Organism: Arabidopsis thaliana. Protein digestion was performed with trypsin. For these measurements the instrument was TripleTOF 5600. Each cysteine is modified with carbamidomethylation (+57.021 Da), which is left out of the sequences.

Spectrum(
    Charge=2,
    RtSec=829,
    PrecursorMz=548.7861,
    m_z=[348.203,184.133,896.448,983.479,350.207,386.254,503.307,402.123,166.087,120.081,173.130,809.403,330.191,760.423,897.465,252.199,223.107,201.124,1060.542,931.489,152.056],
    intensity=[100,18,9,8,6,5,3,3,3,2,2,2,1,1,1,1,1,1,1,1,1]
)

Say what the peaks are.
166.087 [y1 +F]; 223.107 [y2 +G]; 896.448 [y10]; 983.479 [y11 +S]; 201.124 [b2 +IS]; 760.423 [b8]; 931.489 [b11 +GGG]; 173.130 [a2]; 120.081 [imm F]

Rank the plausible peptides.
ISSSKGSLGGGF
Confidence in the match: 0.99